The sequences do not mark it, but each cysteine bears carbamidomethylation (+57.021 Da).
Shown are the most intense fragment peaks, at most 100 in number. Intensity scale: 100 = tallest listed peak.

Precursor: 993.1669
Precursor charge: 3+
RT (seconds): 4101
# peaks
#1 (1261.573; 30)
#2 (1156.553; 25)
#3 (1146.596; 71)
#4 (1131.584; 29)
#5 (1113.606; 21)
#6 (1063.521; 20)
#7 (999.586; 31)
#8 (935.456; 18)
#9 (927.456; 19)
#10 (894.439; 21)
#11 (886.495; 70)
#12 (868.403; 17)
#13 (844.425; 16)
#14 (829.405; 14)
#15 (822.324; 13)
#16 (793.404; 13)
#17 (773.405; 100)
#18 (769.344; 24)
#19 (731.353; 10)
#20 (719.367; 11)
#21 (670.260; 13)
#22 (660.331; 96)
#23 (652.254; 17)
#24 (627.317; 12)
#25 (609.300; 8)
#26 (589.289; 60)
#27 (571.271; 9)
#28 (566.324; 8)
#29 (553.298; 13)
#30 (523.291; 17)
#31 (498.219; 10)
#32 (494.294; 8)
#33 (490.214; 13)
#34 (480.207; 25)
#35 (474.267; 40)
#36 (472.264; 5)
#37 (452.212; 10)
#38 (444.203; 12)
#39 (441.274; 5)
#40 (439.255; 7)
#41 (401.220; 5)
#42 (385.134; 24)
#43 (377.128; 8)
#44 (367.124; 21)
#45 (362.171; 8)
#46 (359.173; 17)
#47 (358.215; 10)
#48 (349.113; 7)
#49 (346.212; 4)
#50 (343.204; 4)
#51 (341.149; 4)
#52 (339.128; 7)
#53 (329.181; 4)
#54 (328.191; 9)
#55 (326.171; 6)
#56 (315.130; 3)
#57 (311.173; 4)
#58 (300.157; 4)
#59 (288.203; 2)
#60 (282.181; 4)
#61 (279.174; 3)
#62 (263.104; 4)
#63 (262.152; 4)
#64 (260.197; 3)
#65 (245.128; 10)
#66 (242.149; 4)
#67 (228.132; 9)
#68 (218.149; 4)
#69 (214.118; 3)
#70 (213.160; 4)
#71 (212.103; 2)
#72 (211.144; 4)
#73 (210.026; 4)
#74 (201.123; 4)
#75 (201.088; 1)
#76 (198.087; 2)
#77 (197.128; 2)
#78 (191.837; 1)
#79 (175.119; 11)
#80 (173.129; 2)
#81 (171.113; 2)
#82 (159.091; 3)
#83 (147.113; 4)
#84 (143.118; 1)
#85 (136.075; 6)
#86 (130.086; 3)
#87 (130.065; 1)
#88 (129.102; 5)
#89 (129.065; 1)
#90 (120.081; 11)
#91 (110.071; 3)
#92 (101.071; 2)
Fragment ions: [(101.071, "imm(Q)"), (120.081, "imm(F)"), (129.065, "internal-GA"), (129.102, "y1-H2O"), (130.086, "y1-NH3"), (143.118, "internal-LG-CO"), (147.113, "y1"), (171.113, "internal-LG"), (201.123, "y2-NH3"), (213.160, "internal-VI"), (218.149, "y2"), (263.104, "internal-FD"), (300.157, "internal-IAD"), (315.130, "internal-ADGA"), (329.181, "y3-NH3"), (346.212, "y3"), (362.171, "internal-DVF"), (367.124, "b4-H2O"), (377.128, "internal-SSSD"), (385.134, "b4"), (474.267, "y5"), (480.207, "b5-H2O"), (498.219, "b5"), (589.289, "y6"), (652.254, "b7-H2O"), (660.331, "y7"), (670.260, "b7"), (769.344, "b8"), (773.405, "y8"), (886.495, "y9"), (999.586, "y10"), (1146.596, "y11")]
Potential peptides:
1. EN[Ammonia-loss]GTLGDVFDVISSSDLVM[Oxidation]LLIADGAQAK (confidence 0.70)
Observed mass: 2976.479 Da

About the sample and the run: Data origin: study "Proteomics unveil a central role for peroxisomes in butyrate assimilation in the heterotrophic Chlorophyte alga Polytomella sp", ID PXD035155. Biological source: Polytomella sp. SAG 198.80. Recorded for this sample: strain: SAG 198.80; material: cells; medium: HBP medium with butyrate (1 gC/L); time: exponential growth phase. Peptides were generated by digestion with trypsin. Instrument = Q Exactive HF.